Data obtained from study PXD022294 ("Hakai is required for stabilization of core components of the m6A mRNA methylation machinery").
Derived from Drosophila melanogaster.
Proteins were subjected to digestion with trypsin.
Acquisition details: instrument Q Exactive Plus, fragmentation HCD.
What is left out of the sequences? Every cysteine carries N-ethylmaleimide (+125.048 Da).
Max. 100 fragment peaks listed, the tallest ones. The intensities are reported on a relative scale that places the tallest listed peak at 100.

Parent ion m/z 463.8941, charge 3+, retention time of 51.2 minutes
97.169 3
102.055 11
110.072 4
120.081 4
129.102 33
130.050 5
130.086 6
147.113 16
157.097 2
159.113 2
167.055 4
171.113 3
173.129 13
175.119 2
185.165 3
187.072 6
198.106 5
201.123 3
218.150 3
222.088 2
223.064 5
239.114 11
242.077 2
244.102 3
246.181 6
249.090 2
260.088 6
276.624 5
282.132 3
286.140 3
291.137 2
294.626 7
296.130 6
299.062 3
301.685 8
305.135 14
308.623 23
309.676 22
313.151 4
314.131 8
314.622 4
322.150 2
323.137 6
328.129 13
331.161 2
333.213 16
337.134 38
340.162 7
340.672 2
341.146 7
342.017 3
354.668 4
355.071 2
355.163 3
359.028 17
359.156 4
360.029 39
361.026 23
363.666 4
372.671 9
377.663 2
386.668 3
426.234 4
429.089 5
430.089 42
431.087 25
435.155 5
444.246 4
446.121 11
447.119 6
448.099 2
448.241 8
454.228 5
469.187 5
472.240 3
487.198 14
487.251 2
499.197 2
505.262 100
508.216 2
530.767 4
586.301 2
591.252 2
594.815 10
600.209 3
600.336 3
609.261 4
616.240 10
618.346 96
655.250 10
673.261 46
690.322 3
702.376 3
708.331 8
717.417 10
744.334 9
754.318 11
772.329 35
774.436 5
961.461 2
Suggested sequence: THTM(+15.99)EGVIGDSVK 0.99
Mods: oxidation on M4; Elemental formula: C57H96N16O22S; Theoretical neutral mass: 1388.6606 Da; Mass error: -0.1 ppm; Explained intensity: 62%
Peak identities:
| m/z | ion |
|---|---|
| 505.262 | y5 |
| 618.346 | y6 |
| 673.261 | b6 |
| 337.134 | b6^2 |
| 772.329 | b7 |
| 129.102 | y1-18 |
| 308.623 | b5^2 |
| 309.676 | y6^2 |
| 333.213 | y3 |
| 147.113 | y1 |
| 487.198 | b4 |
| 328.129 | b6-18^2 |
| 102.055 | E immonium |
| 239.114 | b2 |
| 754.318 | b7-18 |
| 616.240 | b5 |
| 655.250 | b6-18 |
| 717.417 | y7 |
| 744.334 | a7 |
| 448.241 | y4 |
| 708.331 | b7-64 |
| 340.162 | b3 |
| 260.088 | int. GDS |
| 187.072 | int. EG |
| 246.181 | y2 |
| 130.086 | y1-17 |
| 435.155 | int. TM(+15.99)EG |
| 774.436 | y8 |
| 469.187 | b4-18 |
| 359.156 | int. GDSV |
| 110.072 | H immonium |
| 609.261 | b6-64 |
| 171.113 | int. IG |
| 386.668 | b7^2 |
| 286.140 | int. EGV |
| 244.102 | b4^2 |
| 600.336 | y6-18 |
| 249.090 | int. TM(+15.99) |
| 157.097 | int. GV |
| 487.251 | y5-18 |
| 377.663 | b7-18^2 |
| 322.150 | b3-18 |
| 242.077 | int. GDS-18 |